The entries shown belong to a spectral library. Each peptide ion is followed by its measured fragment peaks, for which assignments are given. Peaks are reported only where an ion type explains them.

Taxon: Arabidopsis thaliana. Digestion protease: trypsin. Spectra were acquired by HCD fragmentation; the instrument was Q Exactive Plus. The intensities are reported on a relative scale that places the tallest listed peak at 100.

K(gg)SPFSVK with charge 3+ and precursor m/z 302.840
120.081 | 100 [F immonium]
129.102 | 63 [y1-H2O]
130.086 | 44 [y1-NH3]
147.113 | 80 [y1]
246.180 | 16 [y2]
289.170 | 68 [y5(2+)]
312.167 | 14 [b2-H2O]
314.150 | 12 [int. SPF-H2O]
332.160 | 21 [int. SPF]
333.212 | 50 [y3]
462.272 | 7 [y4-H2O]
480.280 | 63 [y4]
577.334 | 30 [y5]
Assignment confidence: near certain, 99%

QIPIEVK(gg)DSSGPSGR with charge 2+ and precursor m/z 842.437
183.149 | 8 [int. IP-CO]
211.144 | 4 [int. IP]
214.154 | 25 [a2]
224.139 | 4 [b2-H2O]
232.139 | 2 [y2]
242.149 | 12 [b2]
322.175 | 2 [b3-NH3]
340.187 | 11 [int. PIE]
416.224 | 3 [y4]
439.254 | 4 [int. PIEV]
473.245 | 4 [y5]
560.280 | 3 [y6]
564.299 | 3 [b5-NH3]
616.795 | 4 [y11(2+)]
647.310 | 11 [y7]
681.387 | 4 [int. PIEVK(gg)]
712.859 | 4 [y13-H2O(2+)]
713.358 | 6 [y13-H2O(2+)+i]
721.864 | 100 [y13(2+)]
762.334 | 12 [y8]
778.401 | 2 [y14(2+)]
796.417 | 3 [int. PIEVK(gg)D]
833.429 | 18 [p-H2O(2+)]
833.930 | 22 [p-H2O(2+)+i]
1004.470 | 14 [y9]
1103.541 | 11 [y10]
1232.589 | 10 [y11]
1442.724 | 31 [y13]
Assignment confidence: near certain, 99%

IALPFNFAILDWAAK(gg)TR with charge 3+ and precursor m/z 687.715
120.080 | 20 [F immonium]
157.132 | 37 [a2]
159.090 | 52 [W immonium]
175.118 | 9 [y1]
185.127 | 100 [b2]
201.121 | 3 [int. LD-CO]
217.132 | 10 [int. PF-CO]
229.116 | 6 [int. LD]
245.126 | 12 [int. PF]
262.116 | 6 [int. FN]
274.116 | 5 [int. DW-CO]
276.165 | 18 [y2]
295.172 | 4 [y4(2+)]
298.210 | 14 [b3]
302.111 | 5 [int. DW]
330.690 | 3 [y5(2+)]
333.154 | 7 [int. NFA]
359.169 | 25 [int. PFN]
415.213 | 5 [y6-NH3(2+)]
423.729 | 8 [y6(2+)]
446.236 | 6 [int. NFAI]
481.242 | 3 [y7(2+)]
506.236 | 12 [int. PFNF]
518.300 | 22 [y3]
577.272 | 26 [int. PFNFA]
589.337 | 64 [y4]
656.370 | 4 [b6]
660.373 | 55 [y5]
690.355 | 29 [int. PFNFAI]
775.440 | 3 [a7]
786.408 | 8 [b7-NH3]
803.440 | 17 [b7]
846.450 | 38 [y6]
857.445 | 6 [b8-NH3]
873.949 | 4 [y14-NH3(2+)]
874.471 | 13 [b8]
882.461 | 21 [y14(2+)]
939.002 | 8 [y15(2+)]
961.477 | 51 [y7]
987.559 | 6 [b9]
1074.560 | 49 [y8]
1187.644 | 22 [y9]
1215.659 | 3 [b11]
1258.680 | 16 [y10]
1519.782 | 5 [y12]
Assignment confidence: near certain, 99%

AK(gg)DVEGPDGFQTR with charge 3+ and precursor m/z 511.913
101.071 | 15 [Q immonium]
102.055 | 28 [E immonium]
120.081 | 77 [F immonium]
175.119 | 44 [y1]
270.108 | 29 [int. GPD]
276.167 | 23 [y2]
284.124 | 21 [int. EGP]
383.192 | 17 [int. VEGP]
401.693 | 18 [y7-H2O(2+)]
404.225 | 39 [y3]
410.700 | 58 [y7(2+)]
430.209 | 14 [y8-H2O(2+)]
439.210 | 19 [y8(2+)]
528.276 | 17 [b4]
551.293 | 29 [y4]
608.314 | 100 [y5]
657.318 | 16 [b5]
705.330 | 15 [y6-H2O]
714.342 | 27 [b6]
723.341 | 89 [y6]
820.393 | 16 [y7]
877.418 | 22 [y8]
Assignment confidence: near certain, 99%

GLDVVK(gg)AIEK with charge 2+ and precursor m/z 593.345
129.102 | 19 [y1-H2O]
130.086 | 13 [y1-NH3]
143.118 | 100 [a2]
147.113 | 29 [y1]
171.113 | 47 [b2]
187.108 | 28 [int. DV-CO]
215.103 | 11 [int. DV]
229.117 | 5 [int. LD]
258.144 | 13 [a3]
276.155 | 15 [y2]
286.139 | 84 [b3]
357.214 | 21 [a4]
385.208 | 22 [b4]
389.241 | 11 [y3]
401.246 | 10 [y6(2+)]
413.250 | 5 [int. VK(gg)A]
427.266 | 12 [int. K(gg)AI]
460.277 | 26 [y4]
484.276 | 5 [b5]
508.293 | 10 [y8(2+)]
526.336 | 6 [int. VK(gg)AI]
556.312 | 9 [int. DVVK(gg)]
702.415 | 56 [y5]
801.483 | 78 [y6]
1015.578 | 44 [y8]
Assignment confidence: near certain, 99%

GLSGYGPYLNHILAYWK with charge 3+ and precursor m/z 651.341
110.071 | 30 [H immonium]
129.101 | 39 [y1-H2O]
130.086 | 34 [y1-NH3]
136.075 | 92 [Y immonium]
143.117 | 100 [a2]
147.112 | 33 [y1]
155.081 | 8 [int. GP]
157.132 | 7 [int. LA-CO]
159.090 | 32 [W immonium]
171.112 | 41 [b2]
173.127 | 14 [int. LS-CO]
185.127 | 8 [int. LA]
199.179 | 14 [int. IL-CO]
200.138 | 10 [int. LN-CO]
201.122 | 26 [int. LS]
227.173 | 8 [int. IL]
228.133 | 10 [int. LN]
251.146 | 8 [int. HI]
333.188 | 22 [y2]
496.253 | 10 [y3]
680.371 | 10 [y5]
709.377 | 24 [y11(2+)]
737.891 | 48 [y12(2+)]
793.456 | 8 [y6]
819.412 | 10 [y13(2+)]
847.929 | 12 [y14(2+)]
848.434 | 15 [y14(2+)+i]
891.446 | 34 [y15(2+)]
930.521 | 9 [y7]
1044.554 | 9 [y8]
Assignment confidence: near certain, 99%